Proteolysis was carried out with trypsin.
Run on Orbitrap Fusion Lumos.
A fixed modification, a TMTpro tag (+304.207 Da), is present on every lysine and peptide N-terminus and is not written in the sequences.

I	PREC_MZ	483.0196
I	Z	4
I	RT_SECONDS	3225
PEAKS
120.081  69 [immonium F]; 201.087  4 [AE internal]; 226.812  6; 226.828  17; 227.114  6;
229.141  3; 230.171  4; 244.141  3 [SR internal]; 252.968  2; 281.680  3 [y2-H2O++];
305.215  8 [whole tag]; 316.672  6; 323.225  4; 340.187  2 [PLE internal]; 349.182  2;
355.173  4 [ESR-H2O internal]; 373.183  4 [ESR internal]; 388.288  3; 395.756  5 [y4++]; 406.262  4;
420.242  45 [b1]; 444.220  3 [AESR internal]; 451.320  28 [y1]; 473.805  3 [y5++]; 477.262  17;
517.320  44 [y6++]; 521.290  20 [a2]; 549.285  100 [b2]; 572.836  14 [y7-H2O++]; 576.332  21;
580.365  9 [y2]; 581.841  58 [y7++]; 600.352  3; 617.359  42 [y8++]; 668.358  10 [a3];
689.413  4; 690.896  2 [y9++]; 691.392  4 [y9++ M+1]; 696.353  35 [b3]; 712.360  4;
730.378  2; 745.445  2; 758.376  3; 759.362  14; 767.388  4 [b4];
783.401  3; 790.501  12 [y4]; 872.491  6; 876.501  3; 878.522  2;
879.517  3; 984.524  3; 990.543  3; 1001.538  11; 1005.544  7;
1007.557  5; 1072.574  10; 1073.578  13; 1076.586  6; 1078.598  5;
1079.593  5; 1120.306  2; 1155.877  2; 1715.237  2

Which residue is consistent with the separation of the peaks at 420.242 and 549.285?
That is a gap of 129.043, so it matches glutamate (E) (residue mass 129.043).

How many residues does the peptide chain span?
Its length is 11 residues.

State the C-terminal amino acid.
Lysine, symbol K.

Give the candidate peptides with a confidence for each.
DEFAESRPLEK
Conf.: high

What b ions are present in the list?
b1, b2, b3 and b4.